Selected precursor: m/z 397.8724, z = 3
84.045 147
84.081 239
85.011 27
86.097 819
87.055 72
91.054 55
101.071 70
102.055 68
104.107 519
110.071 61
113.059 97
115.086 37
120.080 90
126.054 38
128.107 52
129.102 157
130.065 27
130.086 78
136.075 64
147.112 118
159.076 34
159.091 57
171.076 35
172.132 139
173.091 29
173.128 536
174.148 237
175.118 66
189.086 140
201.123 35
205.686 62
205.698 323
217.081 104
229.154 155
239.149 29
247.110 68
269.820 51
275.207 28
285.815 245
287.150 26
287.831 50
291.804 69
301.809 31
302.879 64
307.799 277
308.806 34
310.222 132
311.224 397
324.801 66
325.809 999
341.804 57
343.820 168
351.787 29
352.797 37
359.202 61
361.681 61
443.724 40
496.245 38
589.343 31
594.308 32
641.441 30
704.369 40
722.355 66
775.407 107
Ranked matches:
* SLSEADWQKK (0.99)
PTMs: none; Chemical formula: C52H82N14O18; Calculated mass: 1190.5932 Da; Mass error: +1.9 ppm; Protein: Methionine-R-sulfoxide reductase B2, mitochondrial (Msrb2, Q78J03); Location: 41-50; Species: Mus musculus; Observed mass: 1190.595 Da; Order not fixed by the main ion series: S1-L2, S3-E4, W7-Q8
Matched peaks:
84.045  imm E-H2O
84.081  imm K-NH3
86.097  imm L/I
101.071  imm Q
102.055  imm E
129.102  y1-H2O
130.086  y1-NH3
147.112  y1
159.091  imm W
173.128  a2
201.123  b2
275.207  y2
443.724  y7-H2O++
496.245  y8++
589.343  y4
704.369  y5
775.407  y6

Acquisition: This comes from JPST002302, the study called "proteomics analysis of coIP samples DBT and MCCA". This sample is of Mus musculus origin. Sample conditions: treatment: anti-DBT antibody pull-down. Proteins were proteolysed with trypsin. Which instrument and fragmentation? Q Exactive and HCD.